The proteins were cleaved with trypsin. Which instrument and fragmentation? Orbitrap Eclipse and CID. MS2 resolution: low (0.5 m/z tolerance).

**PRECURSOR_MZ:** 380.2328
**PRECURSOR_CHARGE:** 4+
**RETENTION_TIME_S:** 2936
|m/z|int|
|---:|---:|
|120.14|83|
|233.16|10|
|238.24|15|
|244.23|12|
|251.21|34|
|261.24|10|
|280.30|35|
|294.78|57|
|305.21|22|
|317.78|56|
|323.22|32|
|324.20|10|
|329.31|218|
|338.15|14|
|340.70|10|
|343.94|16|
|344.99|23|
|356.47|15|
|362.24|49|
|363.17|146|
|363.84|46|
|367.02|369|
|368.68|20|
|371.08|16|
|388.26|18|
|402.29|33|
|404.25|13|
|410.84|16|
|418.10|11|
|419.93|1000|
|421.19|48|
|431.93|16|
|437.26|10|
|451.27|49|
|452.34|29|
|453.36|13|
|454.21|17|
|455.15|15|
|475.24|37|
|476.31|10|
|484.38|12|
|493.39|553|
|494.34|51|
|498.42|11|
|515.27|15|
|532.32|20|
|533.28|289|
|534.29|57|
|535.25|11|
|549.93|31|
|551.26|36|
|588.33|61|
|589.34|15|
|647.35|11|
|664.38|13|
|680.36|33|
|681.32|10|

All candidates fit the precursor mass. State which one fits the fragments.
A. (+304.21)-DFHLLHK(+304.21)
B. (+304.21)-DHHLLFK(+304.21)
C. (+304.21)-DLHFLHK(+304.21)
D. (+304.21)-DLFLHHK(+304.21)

Answer: D
b and y ions matched: 10 for A, 7 for B, 11 for C and 13 for D.

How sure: near certain
Fragment ions: [(419.93, "y4^2"), (493.39, "y5^2"), (367.02, "y6^3"), (533.28, "b2"), (329.31, "y5^3"), (363.17, "y3^2"), (120.14, "immonium F"), (588.33, "y2"), (294.78, "y2^2"), (451.27, "y1"), (680.36, "b3"), (549.93, "y6^2"), (589.34, "y2 isotope"), (681.32, "b3 isotope")]